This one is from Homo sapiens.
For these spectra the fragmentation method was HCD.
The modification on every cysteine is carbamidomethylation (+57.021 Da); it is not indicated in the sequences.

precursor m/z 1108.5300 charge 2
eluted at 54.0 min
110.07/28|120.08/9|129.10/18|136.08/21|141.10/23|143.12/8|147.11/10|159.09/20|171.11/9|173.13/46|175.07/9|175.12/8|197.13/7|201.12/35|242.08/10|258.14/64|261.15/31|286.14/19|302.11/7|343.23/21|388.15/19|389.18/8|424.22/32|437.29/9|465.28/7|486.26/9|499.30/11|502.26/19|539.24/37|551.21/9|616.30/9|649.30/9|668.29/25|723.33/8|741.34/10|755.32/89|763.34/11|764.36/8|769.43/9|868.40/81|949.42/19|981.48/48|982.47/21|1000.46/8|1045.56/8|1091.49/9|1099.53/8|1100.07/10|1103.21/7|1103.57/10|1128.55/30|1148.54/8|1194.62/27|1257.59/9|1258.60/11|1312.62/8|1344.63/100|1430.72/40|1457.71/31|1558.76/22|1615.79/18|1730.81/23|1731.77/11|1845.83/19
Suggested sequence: SIGLDN[Deamidated]GTISEFILSEDYNK
Confidence: confident, 99%
Runners-up: none close
Monoisotopic mass: 2215.0532 Da
Share of listed intensity explained: 66%
Bond coverage: 18 of 19
From protein: WD repeat and FYVE domain-containing protein 2 (WDFY2, Q96P53)
Organism: Homo sapiens
Neutral mass: 2215.045 Da
Peak labels: imm. F at 120.08 | y1-H2O at 129.10 | imm. Y at 136.08 | internal-IG-CO at 143.12 | y1 at 147.11 | internal-IG at 171.11 | a2 at 173.13 | b2 at 201.12 | b3 at 258.14 | y2 at 261.15 | internal-GLD at 286.14 | y3 at 424.22 | b5 at 486.26 | y4 at 539.24 | y5 at 668.29 | b8-H2O at 741.34 | y6 at 755.32 | y7 at 868.40 | y8 at 981.48 | p-H2O²⁺ at 1099.53 | y9 at 1128.55 | y10 at 1257.59 | y10+i at 1258.60 | y11 at 1344.63 | y12 at 1457.71 | y13 at 1558.76 | y14 at 1615.79 | y15 at 1730.81 | y16 at 1845.83